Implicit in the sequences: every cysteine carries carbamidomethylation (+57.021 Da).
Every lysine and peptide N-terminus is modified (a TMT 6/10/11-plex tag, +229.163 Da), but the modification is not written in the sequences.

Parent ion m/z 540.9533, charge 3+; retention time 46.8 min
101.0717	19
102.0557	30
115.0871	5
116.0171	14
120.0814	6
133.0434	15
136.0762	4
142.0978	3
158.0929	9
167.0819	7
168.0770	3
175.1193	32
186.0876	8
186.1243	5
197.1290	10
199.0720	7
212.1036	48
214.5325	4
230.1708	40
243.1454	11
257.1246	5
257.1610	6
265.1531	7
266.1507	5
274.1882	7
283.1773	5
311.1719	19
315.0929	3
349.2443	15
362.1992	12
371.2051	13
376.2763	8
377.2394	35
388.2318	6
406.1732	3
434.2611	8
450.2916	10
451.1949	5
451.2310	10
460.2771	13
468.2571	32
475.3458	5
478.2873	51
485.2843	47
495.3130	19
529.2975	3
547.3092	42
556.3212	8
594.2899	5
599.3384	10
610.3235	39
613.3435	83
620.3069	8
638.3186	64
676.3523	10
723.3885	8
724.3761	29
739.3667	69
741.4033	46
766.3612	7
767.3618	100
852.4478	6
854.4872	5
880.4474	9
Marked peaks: y1 +R at 175.1193; y2 +V at 274.1882; y3 +N at 388.2318; y4 +P at 485.2843; y4^2 at 243.1454; y5 +A at 556.3212; y6 +G at 613.3435; y7 +Q at 741.4033; y7^2 at 371.2051; y8 +I at 854.4872; b1 +F at 377.2394; b2 +T at 478.2873; b3 +C at 638.3186; b4 +E at 767.3618; b5 +I at 880.4474; y1-NH3 at 158.0929; y2-NH3 at 257.1610; y4-NH3 at 468.2571; y7-NH3 at 724.3761; b2-H2O at 460.2771; b3-H2O at 620.3069; a1 at 349.2443; a2 at 450.2916; a3 at 610.3235; a4 at 739.3667; a5 at 852.4478; QG internal at 186.0876; PN internal at 212.1036; QGA internal at 257.1246; PNV internal at 311.1719; imm Q at 101.0717; imm E at 102.0557; imm F at 120.0814; imm C(cam) at 133.0434; cleaved tag at 230.1708
Best match: FTCEIQGAPNVR (99%)
Modifications: only the fixed ones
Theoretical neutral mass: 1619.8293 Da
Error: +5.4 ppm
Bond coverage: 11 of 11
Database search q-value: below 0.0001
Protein's organism: Mus musculus

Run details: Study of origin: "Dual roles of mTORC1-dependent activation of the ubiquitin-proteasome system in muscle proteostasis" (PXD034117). The material is from Mus musculus. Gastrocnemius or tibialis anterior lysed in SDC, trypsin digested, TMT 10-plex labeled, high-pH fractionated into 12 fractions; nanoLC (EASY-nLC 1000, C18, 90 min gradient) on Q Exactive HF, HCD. Experimental condition: material: skeletal muscle. enzyme=trypsin. What were the spectra measured on? Q Exactive HF.